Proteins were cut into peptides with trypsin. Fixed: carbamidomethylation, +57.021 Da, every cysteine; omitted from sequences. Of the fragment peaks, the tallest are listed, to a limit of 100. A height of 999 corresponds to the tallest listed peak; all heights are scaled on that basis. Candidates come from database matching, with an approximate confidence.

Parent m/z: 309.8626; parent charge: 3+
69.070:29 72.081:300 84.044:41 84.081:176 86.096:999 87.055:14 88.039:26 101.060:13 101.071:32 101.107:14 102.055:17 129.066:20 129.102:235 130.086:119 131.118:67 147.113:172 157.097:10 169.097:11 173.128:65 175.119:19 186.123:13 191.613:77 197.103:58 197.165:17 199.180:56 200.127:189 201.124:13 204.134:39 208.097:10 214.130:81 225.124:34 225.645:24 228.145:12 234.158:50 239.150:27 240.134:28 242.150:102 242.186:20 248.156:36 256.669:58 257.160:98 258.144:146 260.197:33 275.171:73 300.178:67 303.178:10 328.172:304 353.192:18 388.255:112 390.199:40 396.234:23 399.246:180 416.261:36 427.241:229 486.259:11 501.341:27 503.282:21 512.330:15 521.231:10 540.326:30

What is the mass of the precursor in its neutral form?
Applying (m/z − 1.00728) × 3 yields 926.566 Da.

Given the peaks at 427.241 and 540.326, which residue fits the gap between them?
Gap 113.085: leucine or isoleucine (L/I), residue mass 113.084.

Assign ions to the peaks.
[(147.11, "y1"), (275.17, "y2"), (388.26, "y3"), (501.34, "y4"), (214.13, "b2"), (328.17, "b3"), (427.24, "b4"), (540.33, "b5"), (129.10, "y1-H2O"), (130.09, "y1-NH3"), (257.16, "y2-H2O"), (258.14, "y2-NH3"), (197.10, "b2-NH3"), (300.18, "a3"), (399.25, "a4"), (512.33, "a5"), (242.15, "IQ internal"), (72.08, "imm(V)"), (84.04, "imm(Q-NH3)"), (84.08, "imm(K-NH3)"), (86.10, "imm(L/I)"), (87.06, "imm(N)"), (101.07, "imm(Q)"), (101.11, "imm(K)")]

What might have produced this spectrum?
GRNVLIQK, secure

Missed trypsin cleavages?
Number missed: 1, directly after R2.